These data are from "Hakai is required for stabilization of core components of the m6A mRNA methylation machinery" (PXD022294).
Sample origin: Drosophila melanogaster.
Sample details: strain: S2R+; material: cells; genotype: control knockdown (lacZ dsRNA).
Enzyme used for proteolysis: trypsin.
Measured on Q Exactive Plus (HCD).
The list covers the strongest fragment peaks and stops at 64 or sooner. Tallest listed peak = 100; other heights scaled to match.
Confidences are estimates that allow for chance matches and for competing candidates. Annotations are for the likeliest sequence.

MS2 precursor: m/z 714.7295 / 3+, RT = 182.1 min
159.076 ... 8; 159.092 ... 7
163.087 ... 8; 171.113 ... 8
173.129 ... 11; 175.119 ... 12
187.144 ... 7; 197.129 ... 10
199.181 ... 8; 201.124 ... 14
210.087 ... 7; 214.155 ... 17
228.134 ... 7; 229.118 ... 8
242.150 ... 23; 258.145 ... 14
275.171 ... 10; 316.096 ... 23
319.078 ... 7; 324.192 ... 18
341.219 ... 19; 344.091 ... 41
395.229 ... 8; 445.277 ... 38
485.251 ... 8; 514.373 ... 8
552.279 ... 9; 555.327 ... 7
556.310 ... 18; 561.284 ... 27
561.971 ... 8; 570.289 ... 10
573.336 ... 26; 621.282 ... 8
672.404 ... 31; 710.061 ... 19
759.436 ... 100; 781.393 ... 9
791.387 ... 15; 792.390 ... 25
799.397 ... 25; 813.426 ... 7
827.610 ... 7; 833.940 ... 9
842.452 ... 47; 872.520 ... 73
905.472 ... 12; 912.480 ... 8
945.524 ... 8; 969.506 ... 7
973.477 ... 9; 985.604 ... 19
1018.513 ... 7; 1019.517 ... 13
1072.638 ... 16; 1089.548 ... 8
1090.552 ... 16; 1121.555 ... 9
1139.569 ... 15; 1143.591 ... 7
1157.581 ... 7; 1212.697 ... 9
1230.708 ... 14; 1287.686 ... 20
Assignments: y2 at 275.17, y4 at 445.28, y5 at 573.34, y6 at 672.40, y7 at 759.44, y8 at 872.52, y9 at 985.60, y10 at 1072.64, y12 at 1230.71, b2 at 242.15, b3 at 341.22, b6 at 556.31, b8 at 799.40, b9 at 912.48, b10 at 969.51, b12 at 1157.58, y2-NH3 at 258.15, y12-H2O at 1212.70, b3-NH3 at 324.19, b4-NH3 at 395.23, b12-H2O at 1139.57, a2 at 214.16, internal GT at 159.08, internal VA at 171.11, internal SL-CO at 173.13, internal SL at 201.12, internal VQ at 228.13, internal DL at 229.12
Best match: QLVAGSQDLGTSLLSVQGLQK (very high, 99%)
PTMs: none; Calculated mass: 2141.1692 Da; Precursor error: -1.2 ppm; Matched intensity: 55%; Taxon: Drosophila melanogaster; Observed mass: 2141.167 Da; Residues whose order the peaks leave open: Q1-L2, A4-S6, Q7-D8, G18-L19, Q20-K21